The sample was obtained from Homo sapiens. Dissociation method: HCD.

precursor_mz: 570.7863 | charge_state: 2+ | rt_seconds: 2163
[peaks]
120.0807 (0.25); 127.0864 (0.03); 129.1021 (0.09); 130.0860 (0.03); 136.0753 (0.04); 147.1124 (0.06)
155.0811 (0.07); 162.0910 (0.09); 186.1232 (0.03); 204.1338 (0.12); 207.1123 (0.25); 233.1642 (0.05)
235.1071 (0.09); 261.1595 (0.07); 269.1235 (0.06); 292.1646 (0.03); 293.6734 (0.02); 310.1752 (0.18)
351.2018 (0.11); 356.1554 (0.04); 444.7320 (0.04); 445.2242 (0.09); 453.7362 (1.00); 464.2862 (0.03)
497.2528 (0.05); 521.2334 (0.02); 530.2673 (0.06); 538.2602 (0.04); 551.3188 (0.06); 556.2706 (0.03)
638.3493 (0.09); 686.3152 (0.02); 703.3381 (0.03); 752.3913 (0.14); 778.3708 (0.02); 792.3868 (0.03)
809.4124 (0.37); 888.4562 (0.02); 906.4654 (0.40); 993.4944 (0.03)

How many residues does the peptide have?
Residue count: 11.

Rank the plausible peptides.
FSPGNSSLFGK
Confidence in the match: 99%
Other possibilities: none

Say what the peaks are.
imm. F at 120.0807 | PG-CO internal at 127.0864 | y1-H2O at 129.1021 | y1-NH3 at 130.0860 | y1 at 147.1124 | PG internal at 155.0811 | y2-H2O at 186.1232 | y2 at 204.1338 | a2 at 207.1123 | LF-CO internal at 233.1642 | b2 at 235.1071 | LF internal at 261.1595 | PGN internal at 269.1235 | y3 at 351.2018 | SPGN internal at 356.1554 | y9-H2O^2 at 444.7320 | y9-NH3^2 at 445.2242 | y9^2 at 453.7362 | y4 at 464.2862 | y10^2 at 497.2528 | y5 at 551.3188 | PGNSSL internal at 556.2706 | y6 at 638.3493 | y7 at 752.3913 | y8-NH3 at 792.3868 | y8 at 809.4124 | y9-H2O at 888.4562 | y9 at 906.4654 | y10 at 993.4944

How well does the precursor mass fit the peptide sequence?
The calculated m/z is 570.7878, so the error is -2.7 ppm.

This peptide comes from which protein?
Nuclear pore complex protein Nup50 (NUP50, Q9UKX7), residues 295 to 305.